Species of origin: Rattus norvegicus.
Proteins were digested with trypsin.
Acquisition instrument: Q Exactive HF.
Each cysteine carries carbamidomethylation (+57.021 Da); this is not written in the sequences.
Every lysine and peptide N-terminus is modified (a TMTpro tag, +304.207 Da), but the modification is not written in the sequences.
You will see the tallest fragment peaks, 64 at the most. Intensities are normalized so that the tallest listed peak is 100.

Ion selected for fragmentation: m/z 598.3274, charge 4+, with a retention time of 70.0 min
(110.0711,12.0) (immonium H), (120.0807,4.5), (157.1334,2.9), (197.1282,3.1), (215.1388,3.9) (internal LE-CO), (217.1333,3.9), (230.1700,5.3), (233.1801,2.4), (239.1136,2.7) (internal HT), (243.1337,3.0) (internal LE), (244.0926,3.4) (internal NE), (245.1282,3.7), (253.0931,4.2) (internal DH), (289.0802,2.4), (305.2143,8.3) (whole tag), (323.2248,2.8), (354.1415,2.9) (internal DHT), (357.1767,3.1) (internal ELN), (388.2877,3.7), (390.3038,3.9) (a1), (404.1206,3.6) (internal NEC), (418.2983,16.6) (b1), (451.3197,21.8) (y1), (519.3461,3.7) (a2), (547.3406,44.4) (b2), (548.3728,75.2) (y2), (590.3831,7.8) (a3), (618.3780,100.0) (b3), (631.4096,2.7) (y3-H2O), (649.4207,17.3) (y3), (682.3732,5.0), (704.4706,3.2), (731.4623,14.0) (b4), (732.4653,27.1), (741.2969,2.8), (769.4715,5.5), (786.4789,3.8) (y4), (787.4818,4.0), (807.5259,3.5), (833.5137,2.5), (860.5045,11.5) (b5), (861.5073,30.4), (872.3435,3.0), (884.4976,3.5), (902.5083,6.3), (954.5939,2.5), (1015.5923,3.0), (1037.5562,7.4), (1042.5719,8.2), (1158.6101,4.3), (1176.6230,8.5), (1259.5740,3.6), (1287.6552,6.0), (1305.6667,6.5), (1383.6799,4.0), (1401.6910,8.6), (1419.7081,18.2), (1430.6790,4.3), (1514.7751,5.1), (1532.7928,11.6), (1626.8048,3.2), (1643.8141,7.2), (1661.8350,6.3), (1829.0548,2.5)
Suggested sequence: LEALELNECIDHTPK 99%
Modified residues: only the fixed ones
Chemical formula: C92[13C]14H174N22[15N]4O33S
Precursor error: -0.1 ppm
Intensity explained: 59%
Cleavages seen: 9 of 14
Source protein: Glutathione S-transferase omega-1 (Gsto1, Q9Z339)
Location: 184-198
Protein's organism: Rattus norvegicus
Neutral mass: 2389.280 Da